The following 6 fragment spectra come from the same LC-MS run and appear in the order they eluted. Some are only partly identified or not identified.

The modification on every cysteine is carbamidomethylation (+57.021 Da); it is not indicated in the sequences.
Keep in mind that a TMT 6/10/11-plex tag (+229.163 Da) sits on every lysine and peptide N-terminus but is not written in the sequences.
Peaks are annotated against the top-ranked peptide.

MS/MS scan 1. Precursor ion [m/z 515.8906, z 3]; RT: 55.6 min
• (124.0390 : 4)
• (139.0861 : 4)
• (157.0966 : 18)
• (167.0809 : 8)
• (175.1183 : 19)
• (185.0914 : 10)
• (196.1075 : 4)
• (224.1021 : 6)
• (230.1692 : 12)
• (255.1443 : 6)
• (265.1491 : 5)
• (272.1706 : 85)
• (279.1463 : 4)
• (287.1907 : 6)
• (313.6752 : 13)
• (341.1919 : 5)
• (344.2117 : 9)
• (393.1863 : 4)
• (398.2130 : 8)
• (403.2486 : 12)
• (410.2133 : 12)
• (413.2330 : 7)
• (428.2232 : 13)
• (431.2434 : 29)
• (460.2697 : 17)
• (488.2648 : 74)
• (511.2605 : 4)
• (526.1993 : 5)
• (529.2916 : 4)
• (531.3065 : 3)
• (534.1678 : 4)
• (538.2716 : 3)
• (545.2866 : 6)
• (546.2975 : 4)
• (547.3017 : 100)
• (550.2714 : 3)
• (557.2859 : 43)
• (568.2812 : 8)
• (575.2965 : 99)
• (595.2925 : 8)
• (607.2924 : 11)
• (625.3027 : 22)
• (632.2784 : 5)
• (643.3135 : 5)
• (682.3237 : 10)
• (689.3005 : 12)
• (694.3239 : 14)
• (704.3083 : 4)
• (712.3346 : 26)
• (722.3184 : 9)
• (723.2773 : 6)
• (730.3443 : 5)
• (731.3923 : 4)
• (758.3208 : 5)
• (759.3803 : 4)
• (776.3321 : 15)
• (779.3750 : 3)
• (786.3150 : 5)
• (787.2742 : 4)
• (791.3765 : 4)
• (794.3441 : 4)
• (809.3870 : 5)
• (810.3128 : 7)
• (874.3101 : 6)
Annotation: 547.3017 (a5) | 575.2965 (b5) | 272.1706 (y2) | 488.2648 (b4) | 557.2859 (b5-H2O) | 431.2434 (b3) | 175.1183 (y1) | 157.0966 (int SP-CO) | 460.2697 (a4) | 776.3321 (y8-H3PO4) | 428.2232 (y4-H3PO4) | 230.1692 (intact tag) | 689.3005 (y7-H3PO4) | 403.2486 (a3) | 185.0914 (int SP) | 344.2117 (b2) | 167.0809 (int SP-H2O) | 810.3128 (y8-CH4SO) | 413.2330 (b3-H2O) | 255.1443 (y2-NH3) | 874.3101 (y8) | 723.2773 (y7-CH4SO) | 287.1907 (b1) | 341.1919 (y3-H3PO4) | 632.2784 (y6-H3PO4) | 526.1993 (y4) | 759.3803 (b7) | 787.2742 (y7)
Shortlist:
  GGSGSPSGGM(ox)SS(ph)PR | very likely

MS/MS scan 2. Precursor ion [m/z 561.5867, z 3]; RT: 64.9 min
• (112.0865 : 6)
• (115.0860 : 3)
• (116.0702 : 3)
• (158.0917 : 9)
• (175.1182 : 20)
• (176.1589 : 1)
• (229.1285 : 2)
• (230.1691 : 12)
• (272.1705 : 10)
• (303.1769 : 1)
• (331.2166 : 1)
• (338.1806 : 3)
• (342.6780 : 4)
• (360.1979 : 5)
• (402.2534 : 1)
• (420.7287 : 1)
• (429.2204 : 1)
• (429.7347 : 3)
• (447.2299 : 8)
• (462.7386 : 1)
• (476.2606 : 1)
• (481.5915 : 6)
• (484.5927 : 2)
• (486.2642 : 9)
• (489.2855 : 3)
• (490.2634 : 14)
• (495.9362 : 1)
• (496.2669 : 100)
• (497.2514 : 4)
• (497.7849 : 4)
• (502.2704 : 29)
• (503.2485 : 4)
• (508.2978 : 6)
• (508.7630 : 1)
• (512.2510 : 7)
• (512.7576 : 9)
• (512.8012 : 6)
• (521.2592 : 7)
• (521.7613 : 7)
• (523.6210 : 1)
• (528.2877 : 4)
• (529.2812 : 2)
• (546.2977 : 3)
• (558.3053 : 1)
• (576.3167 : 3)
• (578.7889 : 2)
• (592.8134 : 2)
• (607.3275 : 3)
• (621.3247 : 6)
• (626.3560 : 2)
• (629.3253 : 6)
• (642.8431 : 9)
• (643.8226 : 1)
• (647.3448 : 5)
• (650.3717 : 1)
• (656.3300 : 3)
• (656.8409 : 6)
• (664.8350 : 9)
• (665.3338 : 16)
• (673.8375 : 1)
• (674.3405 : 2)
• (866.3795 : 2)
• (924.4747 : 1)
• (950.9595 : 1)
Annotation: 175.1182 (y1) | 230.1691 (intact tag) | 158.0917 (y1-NH3) | 447.2299 (y5) | 112.0865 (imm R-NH3) | 360.1979 (y4) | 528.2877 (y6-H2O) | 576.3167 (b4) | 429.7347 (b7-H3PO4^2) | 546.2977 (y6) | 489.2855 (b3) | 229.1285 (y2-NH3) | 866.3795 (y8-NH3) | 331.2166 (b1) | 429.2204 (y5-H2O) | 402.2534 (b2) | 558.3053 (b4-H2O) | 303.1769 (y3)
Shortlist:
  TASSGS(ph)RT(ph)VSGGAR | likely
  TASS(ph)GS(ph)RTVSGGAR | long shot
  TASS(ph)GSRT(ph)VSGGAR | long shot
  TASSGS(ph)RTVS(ph)GGAR | long shot
Same sequence; the site is what is uncertain.
From protein: Calcium-transporting ATPase (CHLRE_12g505350v5, A0A2K3D2Z5)

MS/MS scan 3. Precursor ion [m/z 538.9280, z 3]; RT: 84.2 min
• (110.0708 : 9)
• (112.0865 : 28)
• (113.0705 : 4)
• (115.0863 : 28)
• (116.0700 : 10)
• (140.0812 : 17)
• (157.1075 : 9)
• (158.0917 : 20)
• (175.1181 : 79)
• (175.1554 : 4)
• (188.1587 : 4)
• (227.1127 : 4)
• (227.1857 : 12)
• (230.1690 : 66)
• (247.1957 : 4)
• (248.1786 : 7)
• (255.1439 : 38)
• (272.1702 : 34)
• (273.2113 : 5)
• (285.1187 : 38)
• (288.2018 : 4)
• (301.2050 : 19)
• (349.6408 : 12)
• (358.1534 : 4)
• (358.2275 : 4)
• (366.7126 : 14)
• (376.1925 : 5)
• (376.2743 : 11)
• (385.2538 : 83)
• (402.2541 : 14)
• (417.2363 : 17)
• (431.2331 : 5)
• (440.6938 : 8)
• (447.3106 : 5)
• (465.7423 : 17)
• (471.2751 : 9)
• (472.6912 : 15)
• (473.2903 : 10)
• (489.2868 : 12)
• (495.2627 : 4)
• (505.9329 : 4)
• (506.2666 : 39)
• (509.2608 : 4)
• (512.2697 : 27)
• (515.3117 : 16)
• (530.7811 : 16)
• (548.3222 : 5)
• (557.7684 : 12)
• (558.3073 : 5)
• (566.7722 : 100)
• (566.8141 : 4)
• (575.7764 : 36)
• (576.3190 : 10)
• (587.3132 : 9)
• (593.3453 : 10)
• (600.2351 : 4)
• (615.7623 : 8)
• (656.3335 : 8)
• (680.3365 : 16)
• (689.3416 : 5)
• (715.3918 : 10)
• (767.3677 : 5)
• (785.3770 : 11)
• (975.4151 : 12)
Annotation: 566.7722 (b9-H3PO4^2) | 385.2538 (y3) | 175.1181 (y1) | 230.1690 (intact tag) | 506.2666 (precursor-H3PO4^3) | 255.1439 (y2-NH3) | 272.1702 (y2) | 112.0865 (imm R-NH3) | 158.0917 (y1-NH3) | 301.2050 (b1) | 465.7423 (b7-H3PO4^2) | 366.7126 (b5^2) | 402.2541 (b2) | 489.2868 (b3) | 785.3770 (y7-H3PO4) | 715.3918 (b5-NH3) | 576.3190 (b4) | 587.3132 (y5) | 157.1075 (y1-H2O) | 471.2751 (b3-H2O) | 656.3335 (y6-H3PO4) | 615.7623 (b9^2) | 431.2331 (b6^2) | 558.3073 (b4-H2O) | 273.2113 (a1) | 548.3222 (a4) | 509.2608 (b8-H3PO4^2)
Shortlist:
  ATSSRES(ph)SDLPR | near certain
From protein: Uncharacterized protein (CHLRE_16g674600v5, A0A2K3CVH4)

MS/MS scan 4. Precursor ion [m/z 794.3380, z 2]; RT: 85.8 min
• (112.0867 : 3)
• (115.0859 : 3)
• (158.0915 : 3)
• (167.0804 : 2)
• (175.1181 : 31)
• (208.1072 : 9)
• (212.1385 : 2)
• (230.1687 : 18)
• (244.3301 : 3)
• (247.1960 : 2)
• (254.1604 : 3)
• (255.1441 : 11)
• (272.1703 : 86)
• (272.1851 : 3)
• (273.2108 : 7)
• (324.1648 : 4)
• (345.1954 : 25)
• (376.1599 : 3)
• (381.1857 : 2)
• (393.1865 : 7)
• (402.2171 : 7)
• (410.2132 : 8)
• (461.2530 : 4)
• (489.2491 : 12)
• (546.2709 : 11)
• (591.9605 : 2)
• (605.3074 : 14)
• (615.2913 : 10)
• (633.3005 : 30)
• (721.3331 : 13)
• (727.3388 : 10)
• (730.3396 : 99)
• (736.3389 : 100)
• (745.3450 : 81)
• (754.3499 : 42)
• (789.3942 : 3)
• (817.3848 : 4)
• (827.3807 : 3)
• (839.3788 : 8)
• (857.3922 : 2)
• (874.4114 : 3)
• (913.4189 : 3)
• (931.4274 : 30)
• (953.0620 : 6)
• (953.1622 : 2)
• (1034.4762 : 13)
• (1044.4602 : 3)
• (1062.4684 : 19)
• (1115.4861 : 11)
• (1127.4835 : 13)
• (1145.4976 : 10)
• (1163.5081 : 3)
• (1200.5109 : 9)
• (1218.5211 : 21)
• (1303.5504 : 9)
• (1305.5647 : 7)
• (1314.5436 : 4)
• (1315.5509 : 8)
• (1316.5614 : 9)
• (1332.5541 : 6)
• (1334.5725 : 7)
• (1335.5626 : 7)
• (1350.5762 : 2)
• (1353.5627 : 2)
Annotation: 272.1703 (y2) | 745.3450 (precursor-H3PO4^2) | 175.1181 (y1) | 633.3005 (b5) | 931.4274 (b9) | 345.1954 (b1) | 1218.5211 (b12-H3PO4) | 1062.4684 (b10) | 230.1687 (intact tag) | 605.3074 (a5) | 1034.4762 (a10) | 489.2491 (b3) | 255.1441 (y2-NH3) | 546.2709 (b4) | 615.2913 (b5-H2O) | 1145.4976 (y13-H3PO4) | 402.2171 (b2) | 461.2530 (a3) | 817.3848 (b7) | 254.1604 (y2-H2O) | 874.4114 (b8) | 158.0915 (y1-NH3) | 112.0867 (imm R-NH3) | 913.4189 (b9-H2O) | 1044.4602 (b10-H2O) | 789.3942 (a7) | 857.3922 (y9-H3PO4)
Shortlist:
  DGSGSPSGGMSS(ph)PR | near certain

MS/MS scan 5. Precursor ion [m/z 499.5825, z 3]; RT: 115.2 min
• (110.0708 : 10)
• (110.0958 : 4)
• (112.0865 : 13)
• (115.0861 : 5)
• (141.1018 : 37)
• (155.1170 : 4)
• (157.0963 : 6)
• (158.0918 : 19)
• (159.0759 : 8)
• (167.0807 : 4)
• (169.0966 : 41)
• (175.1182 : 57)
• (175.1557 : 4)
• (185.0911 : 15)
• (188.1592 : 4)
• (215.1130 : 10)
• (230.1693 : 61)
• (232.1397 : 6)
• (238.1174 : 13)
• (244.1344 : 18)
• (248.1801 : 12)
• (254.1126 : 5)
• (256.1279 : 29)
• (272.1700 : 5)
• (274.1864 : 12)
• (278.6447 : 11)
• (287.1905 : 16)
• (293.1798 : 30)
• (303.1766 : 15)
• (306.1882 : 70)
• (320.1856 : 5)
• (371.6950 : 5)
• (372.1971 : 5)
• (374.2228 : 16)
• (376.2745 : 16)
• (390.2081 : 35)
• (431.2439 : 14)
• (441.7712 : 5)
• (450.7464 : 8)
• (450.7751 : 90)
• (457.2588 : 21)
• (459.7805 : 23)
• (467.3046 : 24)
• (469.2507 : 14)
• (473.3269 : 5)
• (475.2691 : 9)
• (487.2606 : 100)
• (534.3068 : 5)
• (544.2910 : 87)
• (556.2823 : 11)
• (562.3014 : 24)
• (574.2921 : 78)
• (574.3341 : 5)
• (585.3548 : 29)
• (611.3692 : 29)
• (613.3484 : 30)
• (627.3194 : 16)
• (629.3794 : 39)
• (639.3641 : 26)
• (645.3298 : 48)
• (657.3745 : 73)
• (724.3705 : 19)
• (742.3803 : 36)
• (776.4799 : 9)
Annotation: 487.2606 (y5) | 544.2910 (b4-H3PO4) | 574.2921 (y6) | 657.3745 (b5-H3PO4) | 230.1693 (intact tag) | 175.1182 (y1) | 645.3298 (y7) | 169.0966 (int PA) | 141.1018 (int PA-CO) | 742.3803 (y8) | 390.2081 (y4) | 256.1279 (int PAS) | 457.2588 (b3-H2O) | 158.0918 (y1-NH3) | 724.3705 (y8-H2O) | 244.1344 (y5^2) | 374.2228 (b2) | 627.3194 (y7-H2O) | 287.1905 (b1) | 303.1766 (y3) | 185.0911 (int SP) | 469.2507 (y5-H2O) | 112.0865 (imm R-NH3) | 238.1174 (int PAS-H2O) | 278.6447 (y6-H2O^2) | 556.2823 (y6-H2O) | 215.1130 (y2-NH3) | 475.2691 (b3) | 159.0759 (int AS) | 157.0963 (int SP-CO) | 232.1397 (y2) | 372.1971 (y4-H2O) | 371.6950 (y8^2) | 167.0807 (int SP-H2O)
Shortlist:
  GSTS(ph)LPASPSAGR | very likely
  GST(ph)SLPASPSAGR | long shot
Same sequence; the site is what is uncertain.
From protein: Uncharacterized protein (CHLRE_15g637050v5, A8JEB9)

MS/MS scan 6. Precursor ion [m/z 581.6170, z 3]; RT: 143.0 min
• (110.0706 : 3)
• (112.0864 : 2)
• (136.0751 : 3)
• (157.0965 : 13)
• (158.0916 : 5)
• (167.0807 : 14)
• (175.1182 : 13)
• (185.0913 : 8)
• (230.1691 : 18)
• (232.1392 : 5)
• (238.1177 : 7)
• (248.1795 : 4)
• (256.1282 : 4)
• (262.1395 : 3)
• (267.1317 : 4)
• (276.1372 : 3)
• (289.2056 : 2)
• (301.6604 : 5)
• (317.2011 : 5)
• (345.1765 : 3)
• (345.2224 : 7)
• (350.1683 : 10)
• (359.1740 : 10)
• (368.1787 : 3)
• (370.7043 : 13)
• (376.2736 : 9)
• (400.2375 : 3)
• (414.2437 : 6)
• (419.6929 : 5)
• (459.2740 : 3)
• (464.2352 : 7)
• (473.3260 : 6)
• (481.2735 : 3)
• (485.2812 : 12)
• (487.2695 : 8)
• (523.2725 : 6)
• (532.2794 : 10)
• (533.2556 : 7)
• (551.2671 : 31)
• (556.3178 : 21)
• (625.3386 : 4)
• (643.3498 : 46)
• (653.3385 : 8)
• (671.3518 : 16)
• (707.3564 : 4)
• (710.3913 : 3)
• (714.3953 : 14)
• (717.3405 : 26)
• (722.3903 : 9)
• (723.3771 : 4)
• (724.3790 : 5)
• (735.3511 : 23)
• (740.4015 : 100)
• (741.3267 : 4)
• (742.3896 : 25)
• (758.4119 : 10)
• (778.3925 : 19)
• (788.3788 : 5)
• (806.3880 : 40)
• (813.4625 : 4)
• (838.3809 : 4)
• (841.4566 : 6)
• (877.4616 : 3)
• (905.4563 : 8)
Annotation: 740.4015 (y8-H3PO4) | 643.3498 (y7-H3PO4) | 806.3880 (b6) | 551.2671 (b3) | 717.3405 (b5-H2O) | 742.3896 (b6-CH4SO) | 735.3511 (b5) | 556.3178 (y6-H3PO4) | 778.3925 (a6) | 230.1691 (intact tag) | 671.3518 (b5-CH4SO) | 167.0807 (int SP-H2O) | 370.7043 (y8-H3PO4^2) | 175.1182 (y1) | 157.0965 (int SP-CO) | 485.2812 (y5-H3PO4) | 185.0913 (int SP) | 905.4563 (b7) | 487.2695 (b3-CH4SO) | 464.2352 (b2) | 238.1177 (int PSA-H2O) | 533.2556 (b3-H2O) | 345.2224 (y3) | 841.4566 (b7-CH4SO) | 414.2437 (y4-H3PO4) | 523.2725 (a3) | 158.0916 (y1-NH3) | 419.6929 (y8^2) | 232.1392 (y2) | 317.2011 (b1) | 788.3788 (b6-H2O) | 838.3809 (y8) | 256.1282 (int PSA) | 741.3267 (y7) | 707.3564 (a5) | 400.2375 (b2-CH4SO) | 877.4616 (a7) | 289.2056 (a1) | 112.0864 (imm R-NH3)
Shortlist:
  SM(ox)SPSAVPSAAS(ph)LGR | near certain
From protein: Flagellar associated protein (CHLRE_12g536600v5, A0A2K3D574)

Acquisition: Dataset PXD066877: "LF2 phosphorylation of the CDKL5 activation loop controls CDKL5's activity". Taxonomy: Chlamydomonas reinhardtii. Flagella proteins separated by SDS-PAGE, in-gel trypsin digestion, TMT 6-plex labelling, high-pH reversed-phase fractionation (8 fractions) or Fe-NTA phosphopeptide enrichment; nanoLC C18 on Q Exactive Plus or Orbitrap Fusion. Recorded for this sample: method: TMT 6-plex, Q Exactive Plus. The proteins underwent trypsin digestion. Fragmentation method: HCD.